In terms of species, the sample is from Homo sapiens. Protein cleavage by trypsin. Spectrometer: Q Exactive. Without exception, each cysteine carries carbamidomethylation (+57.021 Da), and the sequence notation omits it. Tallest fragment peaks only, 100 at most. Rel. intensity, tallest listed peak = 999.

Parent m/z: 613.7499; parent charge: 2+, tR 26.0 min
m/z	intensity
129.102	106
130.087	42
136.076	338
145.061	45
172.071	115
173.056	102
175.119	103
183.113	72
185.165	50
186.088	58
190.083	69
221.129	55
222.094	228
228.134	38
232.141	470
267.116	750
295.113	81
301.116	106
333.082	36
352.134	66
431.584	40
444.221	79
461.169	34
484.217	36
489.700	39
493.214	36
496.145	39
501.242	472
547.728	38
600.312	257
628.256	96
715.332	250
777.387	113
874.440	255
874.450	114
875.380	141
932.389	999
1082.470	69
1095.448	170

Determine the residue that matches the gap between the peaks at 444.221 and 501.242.
They sit 57.021 apart, and that matches glycine (G) (residue mass 57.021).

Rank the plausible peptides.
MYGCDVGPDGR [0.99]

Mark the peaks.
y1 = 175.12, y2 = 232.14, y4 = 444.22, y5 = 501.24, y6 = 600.31, y7 = 715.33, y8 = 875.38, y9 = 932.39, y10 = 1095.45, b2 = 295.11, b3 = 352.13, y5-NH3 = 484.22, a2 = 267.12, int(DG-CO) = 145.06, int(DG) = 173.06, immonium Y = 136.08

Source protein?
HLA class I histocompatibility antigen, B alpha chain (HLA-B, P01889), residues 122 to 132.

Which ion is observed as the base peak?
At m/z 932.389: y9, corresponding to the last 9 residues (GCDVGPDGR), charge 1+.